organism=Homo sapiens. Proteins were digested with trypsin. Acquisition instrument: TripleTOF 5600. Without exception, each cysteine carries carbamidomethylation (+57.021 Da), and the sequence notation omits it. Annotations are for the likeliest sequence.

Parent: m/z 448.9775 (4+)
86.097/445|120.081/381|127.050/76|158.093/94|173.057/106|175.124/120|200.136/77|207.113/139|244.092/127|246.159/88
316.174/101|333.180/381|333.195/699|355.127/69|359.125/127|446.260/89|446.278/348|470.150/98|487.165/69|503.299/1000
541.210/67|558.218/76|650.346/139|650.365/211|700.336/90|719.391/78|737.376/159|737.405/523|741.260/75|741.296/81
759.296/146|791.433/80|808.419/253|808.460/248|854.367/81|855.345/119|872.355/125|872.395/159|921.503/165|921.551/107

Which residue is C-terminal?
Arginine, symbol R.

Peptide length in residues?
The peptide is 18 residues long.

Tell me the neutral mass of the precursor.
1791.881 Da, i.e. (m/z − 1.00728) × 4.

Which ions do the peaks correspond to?
246.159 = y2 +AR; 333.195 = y3 +S; 446.278 = y4 +L; 503.299 = y5 +G; 650.365 = y6 +F; 737.405 = y7 +S; 808.419 = y8 +A; 921.503 = y9 +L; 173.057 = b2 +GD; 244.092 = b3 +A; 359.125 = b4 +D; 558.218 = b6 +QA; 759.296 = b8 +SN; 872.395 = b9 +I; 158.093 = y1-NH3; 719.391 = y7-H2O; 470.150 = b5-NH3; 741.296 = b8-H2O; 854.367 = b9-H2O; 855.345 = b9-NH3; 86.097 = L/I immonium; 120.081 = F immonium

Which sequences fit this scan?
GDADQASNILASFGLSAR
Est. probability: 0.99
Not ruled out: nothing close

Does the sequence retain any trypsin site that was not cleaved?
None were missed.